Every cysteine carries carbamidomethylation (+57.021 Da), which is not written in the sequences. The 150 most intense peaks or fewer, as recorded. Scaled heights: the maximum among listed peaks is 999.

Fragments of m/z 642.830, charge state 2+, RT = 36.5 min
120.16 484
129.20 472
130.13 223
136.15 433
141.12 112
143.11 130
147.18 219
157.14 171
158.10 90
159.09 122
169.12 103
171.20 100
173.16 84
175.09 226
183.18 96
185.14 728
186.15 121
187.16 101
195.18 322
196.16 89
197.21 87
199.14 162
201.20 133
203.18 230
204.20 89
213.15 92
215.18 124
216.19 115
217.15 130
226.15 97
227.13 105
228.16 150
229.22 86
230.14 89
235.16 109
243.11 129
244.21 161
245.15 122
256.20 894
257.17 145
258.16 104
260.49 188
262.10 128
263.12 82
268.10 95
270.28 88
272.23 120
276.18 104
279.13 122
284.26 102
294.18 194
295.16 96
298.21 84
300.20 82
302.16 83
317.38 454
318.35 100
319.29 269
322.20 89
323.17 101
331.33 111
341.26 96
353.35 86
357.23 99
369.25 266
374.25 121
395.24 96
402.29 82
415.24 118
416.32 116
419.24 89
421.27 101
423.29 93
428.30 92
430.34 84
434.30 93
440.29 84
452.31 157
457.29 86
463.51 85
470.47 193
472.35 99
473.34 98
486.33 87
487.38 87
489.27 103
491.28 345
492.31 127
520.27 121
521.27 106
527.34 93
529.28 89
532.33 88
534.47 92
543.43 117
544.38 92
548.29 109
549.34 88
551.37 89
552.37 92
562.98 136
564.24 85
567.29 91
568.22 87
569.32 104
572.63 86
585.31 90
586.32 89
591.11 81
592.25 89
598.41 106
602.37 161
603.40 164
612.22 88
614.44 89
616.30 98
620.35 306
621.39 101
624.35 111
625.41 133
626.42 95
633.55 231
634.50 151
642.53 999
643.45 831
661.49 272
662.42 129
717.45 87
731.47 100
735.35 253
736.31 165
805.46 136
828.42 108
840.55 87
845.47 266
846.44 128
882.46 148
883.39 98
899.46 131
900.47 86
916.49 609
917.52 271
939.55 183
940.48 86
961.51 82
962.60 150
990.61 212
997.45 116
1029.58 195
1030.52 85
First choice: [+42.0106]-AAAIANQNNDLK - 99%
Mods: acetylation on the N-terminus
Cleavages seen: 8 of 11
Neutral mass: 1283.645 Da
Order taken from the database: A1-A2, N9-L11
Labelled peaks: 129.20 -> y1-H2O, 147.18 -> y1, 157.14 -> a2, 185.14 -> b2, 228.16 -> a3, 256.20 -> b3, 341.26 -> a4, 369.25 -> b4, 440.29 -> b5, 489.27 -> y4, 603.40 -> y5, 731.47 -> y6, 845.47 -> y7, 846.44 -> y7+i, 916.49 -> y8, 917.52 -> y8+i, 1029.58 -> y9, 1030.52 -> y9+i

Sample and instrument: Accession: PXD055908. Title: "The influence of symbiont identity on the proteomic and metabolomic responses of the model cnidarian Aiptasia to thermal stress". The biological source of the sample is Exaiptasia diaphana. Sample details: material: host tissue fraction (symbionts removed). The proteins had been digested by trypsin. For these measurements the instrument was Orbitrap Fusion Lumos and fragmentation was done by HCD. The fragment scans are low resolution (about ±0.5 m/z).